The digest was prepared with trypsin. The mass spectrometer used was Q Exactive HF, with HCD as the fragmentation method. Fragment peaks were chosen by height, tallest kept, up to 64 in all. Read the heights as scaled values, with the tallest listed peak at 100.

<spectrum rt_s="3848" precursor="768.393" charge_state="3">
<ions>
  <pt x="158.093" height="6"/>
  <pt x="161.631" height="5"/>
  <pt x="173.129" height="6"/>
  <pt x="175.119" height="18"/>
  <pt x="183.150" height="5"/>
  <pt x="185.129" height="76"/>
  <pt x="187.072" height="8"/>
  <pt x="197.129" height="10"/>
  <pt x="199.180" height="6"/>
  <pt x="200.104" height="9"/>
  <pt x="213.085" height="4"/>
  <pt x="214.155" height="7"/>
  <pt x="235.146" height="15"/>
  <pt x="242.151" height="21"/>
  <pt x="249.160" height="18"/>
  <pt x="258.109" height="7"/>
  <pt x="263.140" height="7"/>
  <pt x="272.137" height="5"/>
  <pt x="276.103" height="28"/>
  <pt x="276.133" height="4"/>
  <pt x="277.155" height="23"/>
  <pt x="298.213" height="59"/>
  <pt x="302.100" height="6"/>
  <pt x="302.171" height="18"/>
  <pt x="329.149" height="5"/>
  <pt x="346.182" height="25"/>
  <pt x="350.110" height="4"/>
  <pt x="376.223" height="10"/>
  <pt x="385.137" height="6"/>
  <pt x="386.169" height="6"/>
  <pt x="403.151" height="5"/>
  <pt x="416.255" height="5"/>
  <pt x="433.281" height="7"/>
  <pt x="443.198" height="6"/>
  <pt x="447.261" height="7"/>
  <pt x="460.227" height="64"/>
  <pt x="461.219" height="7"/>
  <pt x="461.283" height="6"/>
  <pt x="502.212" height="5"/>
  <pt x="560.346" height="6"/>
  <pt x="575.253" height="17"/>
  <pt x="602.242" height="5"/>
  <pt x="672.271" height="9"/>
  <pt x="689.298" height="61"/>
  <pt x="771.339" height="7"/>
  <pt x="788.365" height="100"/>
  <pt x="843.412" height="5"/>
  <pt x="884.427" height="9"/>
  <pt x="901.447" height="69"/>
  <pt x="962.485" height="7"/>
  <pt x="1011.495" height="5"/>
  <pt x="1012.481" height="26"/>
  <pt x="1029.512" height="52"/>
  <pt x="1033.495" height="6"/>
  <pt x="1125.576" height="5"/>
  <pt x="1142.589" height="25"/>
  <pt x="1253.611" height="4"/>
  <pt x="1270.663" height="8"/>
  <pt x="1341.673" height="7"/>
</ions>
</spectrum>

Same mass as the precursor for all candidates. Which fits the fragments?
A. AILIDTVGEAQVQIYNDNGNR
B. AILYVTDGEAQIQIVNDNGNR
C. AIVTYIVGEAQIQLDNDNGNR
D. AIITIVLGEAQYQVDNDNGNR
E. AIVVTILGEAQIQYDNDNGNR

Option B.

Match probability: 0.99
Peak annotations: 788.365 [y7], 185.129 [b2], 901.447 [y8], 460.227 [y4], 689.298 [y6], 298.213 [b3], 1029.512 [y9], 1012.481 [y9-NH3], 346.182 [y3], 1142.589 [y10], 277.155 [LY internal], 242.151 [QI internal], 249.160 [LY-CO internal], 175.119 [y1], 575.253 [y5], 235.146 [YV-CO internal], 376.223 [LYV internal], 200.104 [AQ internal], 672.271 [y6-NH3], 884.427 [y8-NH3], 1270.663 [y11], 187.072 [GE internal], 214.155 [QI-CO internal], 962.485 [b9], 263.140 [YV internal], 771.339 [y7-NH3], 258.109 [GEA internal], 386.169 [y7-NH3++], 560.346 [b5], 443.198 [y4-NH3], 302.100 [DGE internal], 158.093 [y1-NH3], 1011.495 [y9-H2O], 272.137 [y2-NH3], 1125.576 [y10-NH3]